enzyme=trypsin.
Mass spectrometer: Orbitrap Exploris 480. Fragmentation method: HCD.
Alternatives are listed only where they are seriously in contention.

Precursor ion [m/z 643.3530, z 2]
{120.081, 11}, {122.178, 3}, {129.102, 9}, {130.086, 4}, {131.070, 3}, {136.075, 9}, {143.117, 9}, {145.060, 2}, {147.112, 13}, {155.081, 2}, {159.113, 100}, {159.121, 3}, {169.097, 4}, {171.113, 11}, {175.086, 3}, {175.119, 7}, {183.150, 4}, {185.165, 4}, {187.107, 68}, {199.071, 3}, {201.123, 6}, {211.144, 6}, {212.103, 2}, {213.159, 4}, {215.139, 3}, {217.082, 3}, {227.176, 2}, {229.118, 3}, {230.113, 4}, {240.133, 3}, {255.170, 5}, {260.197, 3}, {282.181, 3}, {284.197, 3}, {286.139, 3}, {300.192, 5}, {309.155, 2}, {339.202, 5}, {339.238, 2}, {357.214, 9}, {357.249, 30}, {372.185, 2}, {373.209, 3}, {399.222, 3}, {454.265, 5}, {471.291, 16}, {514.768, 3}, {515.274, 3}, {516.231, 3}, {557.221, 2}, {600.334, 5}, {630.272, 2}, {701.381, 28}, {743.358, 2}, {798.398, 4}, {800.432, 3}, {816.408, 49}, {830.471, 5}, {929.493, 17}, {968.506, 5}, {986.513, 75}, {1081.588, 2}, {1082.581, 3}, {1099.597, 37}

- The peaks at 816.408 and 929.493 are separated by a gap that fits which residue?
  A gap of 113.085 fits leucine or isoleucine (L/I), residue mass 113.084.

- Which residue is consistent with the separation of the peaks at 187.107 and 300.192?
  A difference of 113.085 is observed; it matches leucine or isoleucine (L/I), residue mass 113.084.

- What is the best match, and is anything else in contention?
  SVLGLDTENPLK
Posterior probability: 99%

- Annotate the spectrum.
  129.102 = y1-H2O, 130.086 = y1-NH3, 143.117 = int(LG-CO), 147.112 = y1, 159.113 = a2, 169.097 = b2-H2O, 171.113 = int(LG), 183.150 = int(PL-CO), 185.165 = int(VL-CO), 187.107 = b2, 199.071 = int(DT-H2O), 201.123 = int(LD-CO), 211.144 = int(PL), 212.103 = int(NP), 213.159 = int(VL), 217.082 = int(DT), 229.118 = int(LD), 260.197 = y2, 282.181 = b3-H2O, 284.197 = int(LGL), 286.139 = int(GLD), 300.192 = b3, 339.202 = b4-H2O, 339.238 = y3-H2O, 357.214 = b4, 357.249 = y3, 399.222 = int(LGLD), 454.265 = y4-NH3, 471.291 = y4, 600.334 = y5, 701.381 = y6, 798.398 = y7-H2O, 816.408 = y7, 929.493 = y8, 968.506 = y9-H2O, 986.513 = y9, 1081.588 = y10-H2O, 1082.581 = y10-NH3, 1099.597 = y10

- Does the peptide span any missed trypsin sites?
  None were missed.